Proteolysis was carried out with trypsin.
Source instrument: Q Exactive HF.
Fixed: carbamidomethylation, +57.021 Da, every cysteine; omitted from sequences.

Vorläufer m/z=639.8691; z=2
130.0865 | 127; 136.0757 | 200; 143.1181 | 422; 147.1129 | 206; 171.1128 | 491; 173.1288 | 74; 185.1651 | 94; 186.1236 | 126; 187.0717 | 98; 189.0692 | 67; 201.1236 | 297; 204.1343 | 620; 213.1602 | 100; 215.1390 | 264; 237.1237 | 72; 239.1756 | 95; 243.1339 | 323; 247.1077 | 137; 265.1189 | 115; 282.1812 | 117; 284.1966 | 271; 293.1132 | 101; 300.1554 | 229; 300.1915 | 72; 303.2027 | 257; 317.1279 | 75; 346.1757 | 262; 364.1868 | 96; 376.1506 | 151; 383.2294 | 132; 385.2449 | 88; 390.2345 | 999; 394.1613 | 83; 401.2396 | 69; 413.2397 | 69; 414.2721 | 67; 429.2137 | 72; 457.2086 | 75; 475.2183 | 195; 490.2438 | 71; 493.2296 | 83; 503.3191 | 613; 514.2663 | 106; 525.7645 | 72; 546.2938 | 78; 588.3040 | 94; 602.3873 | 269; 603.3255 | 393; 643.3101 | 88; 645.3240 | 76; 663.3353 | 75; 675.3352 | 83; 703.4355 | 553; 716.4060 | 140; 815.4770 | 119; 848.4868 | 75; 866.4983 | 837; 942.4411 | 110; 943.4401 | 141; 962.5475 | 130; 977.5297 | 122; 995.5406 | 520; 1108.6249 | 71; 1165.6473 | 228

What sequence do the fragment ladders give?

With m/z 639.8691 and charge 2+, the precursor has a neutral mass of 1277.724 Da.

The y series goes from the C-terminus, and its starting value is water plus a proton (19.018):
y1 147.1129: +128.0951 = K
y2 204.1343: +57.0214 = G
y3 303.2027: +99.0684 = V
y4 390.2345: +87.0318 = S
y5 503.3191: +113.0846 = L/I
y6 602.3873: +99.0682 = V
y7 703.4355: +101.0482 = T
y8 866.4983: +163.0628 = Y
y9 995.5406: +129.0423 = E
y10 1108.6249: +113.0843 = L/I
y11 1165.6473: +57.0224 = G
From the end of the y ladder to the whole peptide (MH+): 113.08 = L/I

b series from the N-terminal end, starting value H+ (1.007):
b2 171.1128: +170.1055 = possibly A + V, or G + L/I (order not shown)
b3 284.1966: +113.0838 = L/I
b4 413.2397: +129.0431 = E

matched_peptide = LGLEYTVISVGK; calculated_mass = 1277.723 Da. The steps do not tell L from I, so the letters chosen there are not shown by the ladders.

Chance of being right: 0.99
What each peak is: 130.0865 y1-17, 136.0757 Y immonium, 143.1181 a2, 147.1129 y1, 171.1128 b2, 173.1288 TV-28 internal, 185.1651 VI-28 internal, 186.1236 y2-18, 201.1236 TV internal, 204.1343 y2, 213.1602 VI internal, 215.1390 LE-28 internal, 237.1237 YT-28 internal, 243.1339 LE internal, 247.1077 YT-18 internal, 265.1189 YT internal, 282.1812 VIS-18 internal, 284.1966 b3, 293.1132 EY internal, 300.1554 GLE internal, 300.1915 VIS internal, 303.2027 y3, 346.1757 YTV-18 internal, 364.1868 YTV internal, 376.1506 EYT-18 internal, 385.2449 a4, 390.2345 y4, 394.1613 EYT internal, 401.2396 TVIS internal, 413.2397 b4, 493.2296 EYTV internal, 503.3191 y5, 602.3873 y6, 703.4355 y7, 848.4868 y8-18, 866.4983 y8, 977.5297 y9-18, 995.5406 y9, 1108.6249 y10, 1165.6473 y11